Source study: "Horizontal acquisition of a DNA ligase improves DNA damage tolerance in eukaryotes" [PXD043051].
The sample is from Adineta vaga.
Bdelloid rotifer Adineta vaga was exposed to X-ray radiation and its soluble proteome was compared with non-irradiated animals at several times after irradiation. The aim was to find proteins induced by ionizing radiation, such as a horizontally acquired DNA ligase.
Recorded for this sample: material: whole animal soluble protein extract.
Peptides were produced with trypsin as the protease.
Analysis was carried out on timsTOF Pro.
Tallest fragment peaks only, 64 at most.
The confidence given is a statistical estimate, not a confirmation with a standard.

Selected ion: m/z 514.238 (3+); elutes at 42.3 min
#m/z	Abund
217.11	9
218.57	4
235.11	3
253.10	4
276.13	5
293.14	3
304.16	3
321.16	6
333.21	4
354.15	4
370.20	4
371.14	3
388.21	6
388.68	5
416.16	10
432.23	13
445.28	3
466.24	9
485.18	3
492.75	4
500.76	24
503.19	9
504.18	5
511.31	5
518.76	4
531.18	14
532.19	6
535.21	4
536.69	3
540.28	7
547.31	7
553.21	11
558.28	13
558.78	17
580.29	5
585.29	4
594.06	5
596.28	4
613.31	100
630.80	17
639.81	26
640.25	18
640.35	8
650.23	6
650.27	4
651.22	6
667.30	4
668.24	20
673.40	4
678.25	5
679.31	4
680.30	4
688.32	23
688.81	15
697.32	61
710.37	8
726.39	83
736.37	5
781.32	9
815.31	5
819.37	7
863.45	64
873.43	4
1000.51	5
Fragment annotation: 235.11 a2 | 253.10 int DH | 276.13 int FQ | 321.16 y2-NH3 | 388.21 int HHI | 416.16 int YDH | 432.23 y6 2+ | 466.24 y3 | 500.76 y7 2+ | 531.18 int DYDH | 553.21 int YDHH | 558.28 y8 2+ | 558.78 y8 2+ isotope | 596.28 y4-NH3 | 613.31 y4 | 630.80 y9-H2O 2+ | 639.81 y9 2+ | 678.25 b5 | 688.32 y10-H2O 2+ | 688.81 y10-NH3 2+ | 697.32 y10 2+ | 726.39 y5 | 815.31 b6 | 863.45 y6 | 1000.51 y7
Suggested sequence: FDYDHHIFQYR
Assignment confidence: near certain
Modified residues: none; Molecular formula: C73H93N19O19; Share of listed intensity explained: 71%; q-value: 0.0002